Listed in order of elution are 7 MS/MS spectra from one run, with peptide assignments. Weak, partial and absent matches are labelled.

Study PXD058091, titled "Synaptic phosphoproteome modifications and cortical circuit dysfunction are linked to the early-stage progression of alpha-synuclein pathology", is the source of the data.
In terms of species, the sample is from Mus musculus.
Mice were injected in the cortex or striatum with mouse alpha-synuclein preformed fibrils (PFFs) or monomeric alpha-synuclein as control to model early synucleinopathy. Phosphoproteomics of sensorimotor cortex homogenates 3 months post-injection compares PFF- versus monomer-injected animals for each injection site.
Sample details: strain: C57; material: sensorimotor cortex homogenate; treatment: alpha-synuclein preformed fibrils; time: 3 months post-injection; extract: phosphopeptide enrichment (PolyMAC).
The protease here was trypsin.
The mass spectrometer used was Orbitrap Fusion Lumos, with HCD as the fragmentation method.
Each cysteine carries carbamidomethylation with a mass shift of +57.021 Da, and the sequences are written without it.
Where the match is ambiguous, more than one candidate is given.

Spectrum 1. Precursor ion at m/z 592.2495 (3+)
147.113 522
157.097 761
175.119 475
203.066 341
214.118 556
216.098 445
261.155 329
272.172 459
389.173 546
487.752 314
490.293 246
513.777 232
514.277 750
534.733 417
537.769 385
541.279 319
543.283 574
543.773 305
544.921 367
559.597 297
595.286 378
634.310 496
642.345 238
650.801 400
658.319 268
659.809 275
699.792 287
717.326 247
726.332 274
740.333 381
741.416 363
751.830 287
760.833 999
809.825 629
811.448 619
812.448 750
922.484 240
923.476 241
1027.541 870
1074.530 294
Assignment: GVSDEDT(ph)DEEKETLK (confidence 85%); alternatively GVSDEDTDEEKET(ph)LK (confidence 15%)
Same sequence; the site is what is uncertain.
Precursor error: +4.1 ppm
Protein match: Rab GTPase-activating protein 1 (Rabgap1, A2AWA9)
Peak labels, assuming the first: 147.113 y1+, 490.293 y4+, 809.825 y13++, 157.097 b2+, 1074.530 y9-H3PO4+, 537.769 y9-H3PO4++, 595.286 y10-H3PO4++, 659.809 y11-H3PO4++, 699.792 y11-H2O++, 717.326 y12-H3PO4++, 760.833 y13-H3PO4++, 559.597 parent-H3PO4+++

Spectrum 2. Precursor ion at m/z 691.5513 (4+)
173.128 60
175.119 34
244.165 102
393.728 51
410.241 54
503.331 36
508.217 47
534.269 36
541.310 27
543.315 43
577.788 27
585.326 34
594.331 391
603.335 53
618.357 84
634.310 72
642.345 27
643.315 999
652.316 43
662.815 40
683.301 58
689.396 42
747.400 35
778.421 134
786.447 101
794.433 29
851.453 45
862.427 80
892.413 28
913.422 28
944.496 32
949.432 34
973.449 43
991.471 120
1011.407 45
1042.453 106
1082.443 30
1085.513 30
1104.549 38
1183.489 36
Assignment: not identified

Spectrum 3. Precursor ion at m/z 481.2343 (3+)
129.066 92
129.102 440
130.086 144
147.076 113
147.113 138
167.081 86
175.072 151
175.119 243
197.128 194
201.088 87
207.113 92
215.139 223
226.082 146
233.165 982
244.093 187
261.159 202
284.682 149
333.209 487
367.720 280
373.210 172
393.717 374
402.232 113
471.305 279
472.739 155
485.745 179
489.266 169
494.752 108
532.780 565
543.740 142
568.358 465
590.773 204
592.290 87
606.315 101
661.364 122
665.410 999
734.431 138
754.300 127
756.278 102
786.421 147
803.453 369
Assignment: ELITTKDTS(ph)PEK (confidence 60%); alternatively ELITTKDT(ph)SPEK (confidence 20%); alternatively none of these (confidence 20%)
Same sequence; the site is what is uncertain.
Peak labels, assuming the first: 147.113 y1+, 373.210 y3+, 756.278 y6+, 543.740 y9++, 129.102 y1-H2O+, 130.086 y1-NH3+, 494.752 y9-H3PO4++, 215.139 a2+

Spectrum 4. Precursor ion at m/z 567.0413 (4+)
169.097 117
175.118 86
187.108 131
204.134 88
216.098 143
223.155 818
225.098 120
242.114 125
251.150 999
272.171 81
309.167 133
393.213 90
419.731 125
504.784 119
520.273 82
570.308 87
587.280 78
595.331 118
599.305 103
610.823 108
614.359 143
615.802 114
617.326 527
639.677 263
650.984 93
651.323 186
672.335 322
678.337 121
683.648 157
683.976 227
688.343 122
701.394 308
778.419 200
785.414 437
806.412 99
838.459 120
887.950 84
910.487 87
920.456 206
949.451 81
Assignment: HLPGS(ph)PSIRTPEKPAPGSATGK (confidence 35%); alternatively HLPGSPSIRT(ph)PEKPAPGSATGK (confidence 30%); alternatively HLPGSPS(ph)IRTPEKPAPGSATGK (confidence 20%)
Same sequence; the site is what is uncertain.
Protein match: Ankyrin-2 (Ank2, Q8C8R3)
Peak labels, assuming the first: 204.134 y2+, 520.273 y6+, 617.326 y7+, 309.167 y7++, 785.414 y9+, 393.213 y9++, 570.308 y12++, 672.335 y20+++, 251.150 b2+, 187.108 y2-NH3+, 838.459 y17-H2O++, 910.487 y19-H3PO4++, 223.155 a2+, 169.097 int. PA, 216.098 int. GSA, 242.114 int. PGS

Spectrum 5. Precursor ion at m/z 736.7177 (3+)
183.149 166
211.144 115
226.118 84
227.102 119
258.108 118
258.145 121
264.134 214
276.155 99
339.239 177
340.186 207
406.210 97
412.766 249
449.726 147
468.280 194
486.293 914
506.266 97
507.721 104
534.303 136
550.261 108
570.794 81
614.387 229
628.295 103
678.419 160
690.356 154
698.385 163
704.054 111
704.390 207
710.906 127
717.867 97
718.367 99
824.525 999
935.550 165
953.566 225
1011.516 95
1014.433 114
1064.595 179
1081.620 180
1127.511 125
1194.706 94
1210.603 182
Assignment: KNYKSS(ph)PEIQEPIKPLEK (confidence 80%); alternatively KNYKS(ph)SPEIQEPIKPLEK (confidence 20%)
Same sequence; the site is what is uncertain.
Protein match: RAB11-binding protein RELCH (Relch, Q148V7)
Peak labels, assuming the first: 276.155 y2+, 486.293 y4+, 614.387 y5+, 824.525 y7+, 412.766 y7++, 953.566 y8+, 1081.620 y9+, 1194.706 y10+, 710.906 y12++, 406.210 b3+, 534.303 b4+, 1014.433 b8+, 507.721 b8++, 1127.511 b9+, 628.295 b10++, 258.145 y2-H2O+, 468.280 y4-H2O+, 935.550 y8-H2O+, 1064.595 y9-NH3+, 226.118 b2-NH3+, 690.356 b6-H3PO4+, 704.054 parent-H3PO4+++, 183.149 int. PI-CO, 211.144 int. PI, 227.102 int. PE, 258.108 int. QE, 339.239 int. PIK, 340.186 int. PEI, 678.419 int. PIKPLE, 704.390 parent-H3PO4+++ 13C

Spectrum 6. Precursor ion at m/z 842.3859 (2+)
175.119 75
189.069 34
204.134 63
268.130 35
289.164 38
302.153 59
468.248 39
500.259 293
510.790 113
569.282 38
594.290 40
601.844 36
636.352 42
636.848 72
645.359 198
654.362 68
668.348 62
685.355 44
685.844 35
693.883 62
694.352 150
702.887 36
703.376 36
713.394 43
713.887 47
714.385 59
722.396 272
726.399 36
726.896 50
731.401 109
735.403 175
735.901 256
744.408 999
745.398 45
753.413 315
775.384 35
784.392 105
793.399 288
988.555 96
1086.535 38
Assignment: TPSIS(ph)PVRVS(ph)PNNR (confidence 60%); alternatively T(ph)PSISPVRVS(ph)PNNR (confidence 35%)
Same sequence; the site is what is uncertain.
Protein match: Catenin delta-2 (Ctnnd2, O35927)
Peak labels, assuming the first: 175.119 y1+, 289.164 y2+, 500.259 y4+, 569.282 y5-H3PO4+, 668.348 y6-H3PO4+, 510.790 y9-H3PO4++, 594.290 y10-H3PO4++, 694.352 y12-H3PO4++, 268.130 b3-H2O+, 468.248 b5-H3PO4+, 1086.535 b10-H3PO4+, 793.399 parent-H3PO4++

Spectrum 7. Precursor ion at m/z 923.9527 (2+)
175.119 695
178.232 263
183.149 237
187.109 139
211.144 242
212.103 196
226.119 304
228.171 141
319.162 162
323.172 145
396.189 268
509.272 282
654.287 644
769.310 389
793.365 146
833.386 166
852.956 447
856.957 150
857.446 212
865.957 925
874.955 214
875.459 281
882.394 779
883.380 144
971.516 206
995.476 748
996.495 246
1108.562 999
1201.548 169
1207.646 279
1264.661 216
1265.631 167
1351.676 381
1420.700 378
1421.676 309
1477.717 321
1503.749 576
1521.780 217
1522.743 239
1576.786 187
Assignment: KVTS(ph)SGVLLLDNYSDR (confidence 70%); alternatively KVTSS(ph)GVLLLDNYSDR (confidence 20%); alternatively KVT(ph)SSGVLLLDNYSDR (confidence 5%)
Same sequence; the site is what is uncertain.
Peak labels, assuming the first: 175.119 y1+, 654.287 y5+, 769.310 y6+, 882.394 y7+, 995.476 y8+, 1108.562 y9+, 1207.646 y10+, 1264.661 y11+, 1351.676 y12+, 228.171 b2+, 1420.700 y13-H3PO4+, 1521.780 y14-H3PO4+, 211.144 b2-NH3+, 874.955 parent-H3PO4++, 875.459 parent-H3PO4++ 13C